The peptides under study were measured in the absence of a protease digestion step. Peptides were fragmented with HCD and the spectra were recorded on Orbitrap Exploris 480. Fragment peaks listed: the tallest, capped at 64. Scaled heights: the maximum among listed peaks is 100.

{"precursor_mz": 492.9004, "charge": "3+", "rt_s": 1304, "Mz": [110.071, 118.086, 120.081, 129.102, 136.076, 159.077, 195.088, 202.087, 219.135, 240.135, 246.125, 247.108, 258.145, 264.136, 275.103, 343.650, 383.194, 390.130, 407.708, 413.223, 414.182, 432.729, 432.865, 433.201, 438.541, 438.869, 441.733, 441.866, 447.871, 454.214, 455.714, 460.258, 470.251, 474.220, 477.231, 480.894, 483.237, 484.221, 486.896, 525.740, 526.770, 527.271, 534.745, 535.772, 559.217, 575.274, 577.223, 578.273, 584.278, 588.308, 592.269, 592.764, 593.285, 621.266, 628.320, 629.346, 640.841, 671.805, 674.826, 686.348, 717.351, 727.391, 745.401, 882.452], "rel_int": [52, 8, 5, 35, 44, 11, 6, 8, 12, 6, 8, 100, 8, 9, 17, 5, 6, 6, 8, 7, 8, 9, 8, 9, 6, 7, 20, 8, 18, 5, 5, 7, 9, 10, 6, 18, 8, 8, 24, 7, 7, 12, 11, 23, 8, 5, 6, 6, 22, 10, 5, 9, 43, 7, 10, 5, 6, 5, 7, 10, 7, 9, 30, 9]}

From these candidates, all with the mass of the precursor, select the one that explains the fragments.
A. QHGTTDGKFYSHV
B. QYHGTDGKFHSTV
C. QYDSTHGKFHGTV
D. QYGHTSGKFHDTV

Choose C, QYDSTHGKFHGTV. Matched b and y ion counts: 2 for A, 4 for B, 8 for C and 4 for D.

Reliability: confident, 99%
Peak assignments:
immonium H: 110.071
y1: 118.086
immonium F: 120.081
immonium Y: 136.076
GT internal: 159.077
HG internal: 195.088
y2: 219.135
y3-H2O: 258.145
a2: 264.136
b2-NH3: 275.103
b3-NH3: 390.130
y8-H2O^2+: 432.729
y8^2+: 441.733
HGKF internal: 470.251
p-H2O^3+: 486.896
y10-H2O^2+: 526.770
y10^2+: 535.772
b5-H2O: 577.223
y11-H2O^2+: 584.278
b10-H2O^2+: 592.269
b10-NH3^2+: 592.764
y11^2+: 593.285
b11-NH3^2+: 621.266
b12-NH3^2+: 671.805
y12^2+: 674.826
y7-H2O: 727.391
y7: 745.401
y8: 882.452